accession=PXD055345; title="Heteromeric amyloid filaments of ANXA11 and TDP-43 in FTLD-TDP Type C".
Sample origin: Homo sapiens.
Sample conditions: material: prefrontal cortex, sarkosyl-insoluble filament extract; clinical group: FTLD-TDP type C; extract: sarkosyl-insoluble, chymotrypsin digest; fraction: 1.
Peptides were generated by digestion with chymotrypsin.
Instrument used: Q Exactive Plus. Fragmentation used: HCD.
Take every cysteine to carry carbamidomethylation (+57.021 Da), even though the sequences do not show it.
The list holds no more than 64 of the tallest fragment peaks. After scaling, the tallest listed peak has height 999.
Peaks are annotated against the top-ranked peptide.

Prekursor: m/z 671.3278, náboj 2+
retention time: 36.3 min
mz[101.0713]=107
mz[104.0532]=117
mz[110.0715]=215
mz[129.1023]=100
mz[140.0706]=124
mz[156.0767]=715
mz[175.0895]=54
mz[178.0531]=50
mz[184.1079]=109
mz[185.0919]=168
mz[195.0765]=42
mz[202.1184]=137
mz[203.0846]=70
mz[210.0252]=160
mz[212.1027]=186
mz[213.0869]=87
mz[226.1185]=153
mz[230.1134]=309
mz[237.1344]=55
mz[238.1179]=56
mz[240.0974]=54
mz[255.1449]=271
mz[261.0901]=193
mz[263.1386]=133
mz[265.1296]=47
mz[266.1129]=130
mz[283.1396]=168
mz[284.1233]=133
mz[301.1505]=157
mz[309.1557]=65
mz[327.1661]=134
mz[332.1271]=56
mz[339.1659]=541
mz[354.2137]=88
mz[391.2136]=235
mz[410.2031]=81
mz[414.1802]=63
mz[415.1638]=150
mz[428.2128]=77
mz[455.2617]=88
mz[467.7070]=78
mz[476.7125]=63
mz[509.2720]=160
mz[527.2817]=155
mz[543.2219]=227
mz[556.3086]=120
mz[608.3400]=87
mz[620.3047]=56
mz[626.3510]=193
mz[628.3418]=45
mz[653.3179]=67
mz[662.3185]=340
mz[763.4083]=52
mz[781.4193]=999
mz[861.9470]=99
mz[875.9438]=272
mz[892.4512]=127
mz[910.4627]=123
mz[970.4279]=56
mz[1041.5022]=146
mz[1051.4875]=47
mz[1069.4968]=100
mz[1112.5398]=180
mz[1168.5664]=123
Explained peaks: y1+ = 156.0767; y2+ = 255.1449; y3+ = 354.2137; y4+ = 455.2617; y5+ = 556.3086; y7+ = 781.4193; y7++ = 391.2136; y8+ = 910.4627; y9+ = 1041.5022; y10+ = 1112.5398; b2+ = 230.1134; b3+ = 301.1505; y2-H2O+ = 237.1344; y7-H2O+ = 763.4083; y8-H2O+ = 892.4512; b2-H2O+ = 212.1027; b2-NH3+ = 213.0869; b3-H2O+ = 283.1396; b3-NH3+ = 284.1233; b4-H2O+ = 414.1802; b4-NH3+ = 415.1638; b5-H2O+ = 543.2219; b9-H2O+ = 970.4279; b10-H2O+ = 1069.4968; b11-H2O+ = 1168.5664; a1+ = 101.0713; a2+ = 202.1184; precursor-H2O++ = 662.3185; int. AM-CO = 175.0895; int. AM = 203.0846; int. PQ = 226.1185; int. ME = 261.0901; int. PQT-H2O = 309.1557; int. PQT = 327.1661; int. AME = 332.1271; int. PQTT = 428.2128; int. PQTTV = 527.2817; int. PQTTVV = 626.3510; imm(M) = 104.0532; imm(H) = 110.0715
ID: QTAMEPQTTVVH
Confidence: high
Also possible: none close
PTMs: none | Molecular formula: C56H92N16O20S | Calculated mass: 1340.6395 Da | Mass error: +1.2 ppm | Intensity explained: 72% | Backbone bonds with an ion: 9 of 11 | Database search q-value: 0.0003 | Taxon: Homo sapiens | Specificity: one end was not made by the enzyme